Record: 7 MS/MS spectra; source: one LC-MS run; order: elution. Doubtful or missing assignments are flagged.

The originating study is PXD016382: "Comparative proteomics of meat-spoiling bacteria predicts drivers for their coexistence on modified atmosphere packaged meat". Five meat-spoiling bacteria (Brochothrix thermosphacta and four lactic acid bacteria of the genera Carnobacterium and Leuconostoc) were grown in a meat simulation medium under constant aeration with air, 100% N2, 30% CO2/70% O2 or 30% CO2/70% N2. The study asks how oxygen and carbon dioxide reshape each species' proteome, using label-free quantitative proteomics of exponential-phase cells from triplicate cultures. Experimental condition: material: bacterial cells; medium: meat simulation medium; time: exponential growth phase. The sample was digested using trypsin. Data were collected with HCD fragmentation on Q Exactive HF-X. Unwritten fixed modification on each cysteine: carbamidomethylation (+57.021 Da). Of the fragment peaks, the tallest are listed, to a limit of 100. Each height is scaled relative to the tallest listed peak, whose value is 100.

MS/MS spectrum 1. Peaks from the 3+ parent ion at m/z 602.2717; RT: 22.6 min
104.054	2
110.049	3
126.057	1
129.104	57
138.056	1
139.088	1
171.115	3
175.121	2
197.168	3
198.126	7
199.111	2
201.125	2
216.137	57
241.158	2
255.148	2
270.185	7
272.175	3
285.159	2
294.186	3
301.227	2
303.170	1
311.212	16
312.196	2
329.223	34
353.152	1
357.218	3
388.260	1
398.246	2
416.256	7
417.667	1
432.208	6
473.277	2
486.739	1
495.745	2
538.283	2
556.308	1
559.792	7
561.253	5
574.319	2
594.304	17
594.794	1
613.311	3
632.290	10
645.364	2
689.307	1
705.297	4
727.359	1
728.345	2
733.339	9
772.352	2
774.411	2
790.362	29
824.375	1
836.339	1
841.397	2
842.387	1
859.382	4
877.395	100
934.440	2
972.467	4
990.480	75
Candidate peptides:
- KGEM(ox)QDMQNNGN(-nh3)GQVR	20%
- KGEM(ox)QDMQNNGNGQ(-nh3)VR	10%
Peak annotations for the first candidate: [(104.054, "M immonium"), (175.121, "y1"), (353.152, "b6^2"), (613.311, "y6"), (705.297, "b6"), (727.359, "y7"), (824.375, "y8-NH3"), (836.339, "b7"), (841.397, "y8")]

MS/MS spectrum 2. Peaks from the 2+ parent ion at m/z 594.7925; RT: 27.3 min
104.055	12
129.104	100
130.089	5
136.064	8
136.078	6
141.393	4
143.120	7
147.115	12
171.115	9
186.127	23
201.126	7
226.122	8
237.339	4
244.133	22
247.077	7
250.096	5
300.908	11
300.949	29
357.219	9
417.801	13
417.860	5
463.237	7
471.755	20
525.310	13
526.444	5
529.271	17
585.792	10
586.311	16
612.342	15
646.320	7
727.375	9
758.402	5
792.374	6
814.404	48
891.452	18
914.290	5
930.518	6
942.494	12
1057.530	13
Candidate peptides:
- MDKSDSPALN(-nh3)K	75%
Peak annotations: [(104.055, "M immonium"), (129.104, "y1-H2O"), (130.089, "y1-NH3"), (147.115, "y1"), (226.122, "y2-H2O"), (244.133, "y2"), (247.077, "b2"), (357.219, "y3"), (463.237, "y9-NH3^2"), (471.755, "y9^2"), (525.310, "y5"), (529.271, "y10^2"), (585.792, "precursor-H2O^2"), (612.342, "y6"), (727.375, "y7"), (814.404, "y8"), (942.494, "y9"), (1057.530, "y10")]

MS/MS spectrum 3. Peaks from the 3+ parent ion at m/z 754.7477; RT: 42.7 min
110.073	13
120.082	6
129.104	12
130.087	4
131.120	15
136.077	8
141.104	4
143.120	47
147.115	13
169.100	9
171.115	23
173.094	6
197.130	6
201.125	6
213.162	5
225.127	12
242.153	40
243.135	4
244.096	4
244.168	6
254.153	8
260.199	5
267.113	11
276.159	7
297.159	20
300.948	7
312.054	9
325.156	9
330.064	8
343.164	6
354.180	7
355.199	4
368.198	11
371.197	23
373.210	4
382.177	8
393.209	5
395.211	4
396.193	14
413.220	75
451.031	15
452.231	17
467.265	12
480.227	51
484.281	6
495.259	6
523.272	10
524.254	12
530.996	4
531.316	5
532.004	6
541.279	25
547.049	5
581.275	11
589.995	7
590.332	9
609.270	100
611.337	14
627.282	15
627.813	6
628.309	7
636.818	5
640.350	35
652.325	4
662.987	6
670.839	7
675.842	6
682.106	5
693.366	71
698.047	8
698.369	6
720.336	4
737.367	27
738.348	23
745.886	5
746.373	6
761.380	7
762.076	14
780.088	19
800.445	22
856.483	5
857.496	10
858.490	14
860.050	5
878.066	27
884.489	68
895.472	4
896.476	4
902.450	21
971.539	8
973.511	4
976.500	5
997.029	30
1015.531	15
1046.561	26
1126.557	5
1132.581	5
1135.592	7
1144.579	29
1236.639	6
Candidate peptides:
- GLVD(-h2o)GAPAPIKEGVSKDDAEALK	40%
Peak annotations: [(129.104, "y1-H2O"), (130.087, "y1-NH3"), (143.120, "a2"), (147.115, "y1"), (171.115, "b2"), (260.199, "y2"), (467.265, "a6"), (495.259, "b6"), (531.316, "y5"), (698.047, "y21^3"), (761.380, "y7"), (800.445, "y15^2"), (884.489, "y17^2"), (976.500, "y9"), (997.029, "y20^2"), (1046.561, "y21^2"), (1132.581, "y11")]

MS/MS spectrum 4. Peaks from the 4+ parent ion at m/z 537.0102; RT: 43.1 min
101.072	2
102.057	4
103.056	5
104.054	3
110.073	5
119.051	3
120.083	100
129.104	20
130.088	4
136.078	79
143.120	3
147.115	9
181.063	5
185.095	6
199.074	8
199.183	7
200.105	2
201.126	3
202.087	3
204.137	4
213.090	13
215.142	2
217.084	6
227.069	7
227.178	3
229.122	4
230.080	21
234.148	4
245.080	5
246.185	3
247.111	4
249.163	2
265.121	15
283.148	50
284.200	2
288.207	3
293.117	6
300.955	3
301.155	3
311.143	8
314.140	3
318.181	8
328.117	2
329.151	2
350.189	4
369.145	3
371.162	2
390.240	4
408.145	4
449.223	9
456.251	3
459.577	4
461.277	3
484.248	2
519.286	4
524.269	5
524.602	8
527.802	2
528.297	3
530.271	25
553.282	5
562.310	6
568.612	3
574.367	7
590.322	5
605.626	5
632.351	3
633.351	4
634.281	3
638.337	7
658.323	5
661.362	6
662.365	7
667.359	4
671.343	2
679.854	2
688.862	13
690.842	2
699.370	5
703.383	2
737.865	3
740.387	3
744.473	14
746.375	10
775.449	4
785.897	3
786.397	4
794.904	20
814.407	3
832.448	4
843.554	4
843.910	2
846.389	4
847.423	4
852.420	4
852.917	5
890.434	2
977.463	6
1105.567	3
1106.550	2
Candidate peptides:
- FYEDPDTGIKYDHLMNGK picked at isotope +2	99%
Peak annotations: [(102.057, "E immonium"), (104.054, "M immonium"), (110.073, "H immonium"), (120.083, "F immonium"), (129.104, "y1-H2O"), (130.088, "y1-NH3"), (136.078, "Y immonium"), (147.115, "y1"), (185.095, "internal-DP-CO"), (199.074, "internal-DT-H2O"), (204.137, "y2"), (213.090, "internal-DP"), (217.084, "internal-DT"), (227.069, "internal-ED-H2O"), (245.080, "internal-ED"), (265.121, "internal-YE-CO"), (283.148, "a2"), (293.117, "internal-YE"), (301.155, "y3-NH3"), (311.143, "b2"), (314.140, "internal-PDT"), (318.181, "y3"), (328.117, "internal-DPD"), (350.189, "y6^2"), (371.162, "internal-PDTG"), (408.145, "internal-YED"), (449.223, "y4"), (459.577, "y12^3"), (484.248, "internal-PDTGI"), (530.271, "y14^3"), (553.282, "y9^2"), (562.310, "y5"), (568.612, "y15^3"), (638.337, "y11^2"), (679.854, "y12-H2O^2"), (688.862, "y12^2"), (699.370, "y6"), (737.865, "y13-NH3^2"), (746.375, "y13^2"), (785.897, "y14-H2O^2"), (786.397, "y14-NH3^2"), (794.904, "y14^2"), (843.910, "y15-NH3^2"), (852.420, "y15^2"), (852.917, "y15^2+i"), (977.463, "y8"), (1105.567, "y9")]

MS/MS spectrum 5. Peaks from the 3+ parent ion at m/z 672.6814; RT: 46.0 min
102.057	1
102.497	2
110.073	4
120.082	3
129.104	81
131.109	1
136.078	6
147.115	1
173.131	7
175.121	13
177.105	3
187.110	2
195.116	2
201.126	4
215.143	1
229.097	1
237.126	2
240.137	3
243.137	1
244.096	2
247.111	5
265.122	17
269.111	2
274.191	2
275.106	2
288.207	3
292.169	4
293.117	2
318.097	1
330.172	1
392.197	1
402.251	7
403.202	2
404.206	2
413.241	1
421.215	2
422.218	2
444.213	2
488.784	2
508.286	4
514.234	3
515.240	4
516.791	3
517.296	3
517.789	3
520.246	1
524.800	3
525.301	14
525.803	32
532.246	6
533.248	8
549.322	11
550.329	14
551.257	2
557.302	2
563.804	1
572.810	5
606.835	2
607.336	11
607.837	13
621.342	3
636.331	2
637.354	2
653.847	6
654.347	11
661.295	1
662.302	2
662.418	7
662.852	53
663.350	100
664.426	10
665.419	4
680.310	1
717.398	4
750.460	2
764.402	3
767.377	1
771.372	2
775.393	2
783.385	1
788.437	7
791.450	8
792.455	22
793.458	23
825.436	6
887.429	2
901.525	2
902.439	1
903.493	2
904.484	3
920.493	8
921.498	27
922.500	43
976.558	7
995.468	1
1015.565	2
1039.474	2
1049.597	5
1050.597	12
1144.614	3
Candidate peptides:
- KLENNGDMHPELFTLTR picked at isotope +1	70%
Peak annotations: [(102.057, "E immonium"), (110.073, "H immonium"), (120.082, "F immonium"), (175.121, "y1"), (488.784, "y8^2"), (520.246, "b9^2"), (750.460, "y6"), (771.372, "b7"), (887.429, "y15^2"), (976.558, "y8"), (1039.474, "b9")]

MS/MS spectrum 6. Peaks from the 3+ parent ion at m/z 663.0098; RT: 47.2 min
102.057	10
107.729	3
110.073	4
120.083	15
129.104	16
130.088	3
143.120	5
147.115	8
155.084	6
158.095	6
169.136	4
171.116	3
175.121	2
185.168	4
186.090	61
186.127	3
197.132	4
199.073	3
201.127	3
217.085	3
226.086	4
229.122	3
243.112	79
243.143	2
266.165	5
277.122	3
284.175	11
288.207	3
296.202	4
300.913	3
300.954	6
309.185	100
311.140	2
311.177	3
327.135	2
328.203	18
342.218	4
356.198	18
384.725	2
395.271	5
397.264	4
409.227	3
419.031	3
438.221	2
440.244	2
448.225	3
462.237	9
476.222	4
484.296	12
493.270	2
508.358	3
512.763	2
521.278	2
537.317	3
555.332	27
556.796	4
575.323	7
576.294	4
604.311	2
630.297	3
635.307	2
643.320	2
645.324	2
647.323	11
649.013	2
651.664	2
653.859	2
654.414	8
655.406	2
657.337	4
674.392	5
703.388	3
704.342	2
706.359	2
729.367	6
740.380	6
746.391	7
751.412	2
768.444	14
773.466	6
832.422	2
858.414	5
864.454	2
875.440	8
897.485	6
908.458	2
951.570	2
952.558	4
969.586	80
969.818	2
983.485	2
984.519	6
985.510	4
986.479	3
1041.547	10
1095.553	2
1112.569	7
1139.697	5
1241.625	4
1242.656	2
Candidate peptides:
- (carb)-KFEQAVEAGSENVASLHK	90%
Peak annotations: [(102.057, "E immonium"), (110.073, "H immonium"), (120.083, "F immonium"), (129.104, "y1-H2O"), (130.088, "y1-NH3"), (147.115, "y1"), (266.165, "y2-H2O"), (284.175, "y2"), (384.725, "y7^2"), (397.264, "y3"), (409.227, "internal-ASLH"), (438.221, "b7^2"), (440.244, "y8-H2O^2"), (448.225, "b3"), (476.222, "internal-FEQA"), (484.296, "y4"), (512.763, "y10-NH3^2"), (521.278, "y10^2"), (537.317, "y5-H2O"), (555.332, "y5"), (556.796, "y11^2"), (630.297, "b5-NH3"), (647.323, "b5"), (657.337, "precursor-NH3^3"), (729.367, "b6-NH3"), (746.391, "b6"), (751.412, "y7-NH3"), (768.444, "y7"), (858.414, "b7-NH3"), (875.440, "b7"), (897.485, "y8"), (908.458, "y17^2"), (984.519, "y9"), (986.479, "b9-NH3"), (1041.547, "y10"), (1095.553, "y11-NH3"), (1112.569, "y11"), (1241.625, "y12")]

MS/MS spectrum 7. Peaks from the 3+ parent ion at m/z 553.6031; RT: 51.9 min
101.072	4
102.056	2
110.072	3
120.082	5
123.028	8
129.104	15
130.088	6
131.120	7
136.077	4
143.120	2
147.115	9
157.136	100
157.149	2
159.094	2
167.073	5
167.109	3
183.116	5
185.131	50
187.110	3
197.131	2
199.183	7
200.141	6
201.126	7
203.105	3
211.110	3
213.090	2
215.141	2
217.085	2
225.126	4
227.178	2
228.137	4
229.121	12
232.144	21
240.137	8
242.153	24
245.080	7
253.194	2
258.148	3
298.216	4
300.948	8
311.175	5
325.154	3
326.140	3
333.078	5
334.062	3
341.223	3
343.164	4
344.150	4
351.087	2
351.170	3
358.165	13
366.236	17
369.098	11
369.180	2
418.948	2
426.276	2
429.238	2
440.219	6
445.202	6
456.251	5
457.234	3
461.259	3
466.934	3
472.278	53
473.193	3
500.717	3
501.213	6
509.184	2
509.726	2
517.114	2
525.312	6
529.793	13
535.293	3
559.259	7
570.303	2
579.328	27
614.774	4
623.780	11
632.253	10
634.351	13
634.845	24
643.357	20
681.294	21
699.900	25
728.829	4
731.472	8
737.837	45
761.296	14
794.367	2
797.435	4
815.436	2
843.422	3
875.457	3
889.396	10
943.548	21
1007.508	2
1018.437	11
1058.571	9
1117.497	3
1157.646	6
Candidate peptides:
- AIIDEVEKEMN(-nh3)GDGR	70%
Peak annotations: [(102.056, "E immonium"), (157.136, "a2"), (185.131, "b2"), (232.144, "y2"), (298.216, "b3"), (326.140, "internal-DEV-H2O"), (344.150, "internal-DEV"), (358.165, "internal-IDE"), (445.202, "y8^2"), (457.234, "internal-IDEV"), (473.193, "internal-DEVE"), (500.717, "y9-H2O^2"), (501.213, "y5"), (509.726, "y9^2"), (559.259, "y10^2"), (614.774, "y11-H2O^2"), (623.780, "y11^2"), (632.253, "y6"), (681.294, "y12^2"), (728.829, "y13-H2O^2"), (737.837, "y13^2"), (761.296, "y7"), (889.396, "y8"), (1018.437, "y9"), (1117.497, "y10")]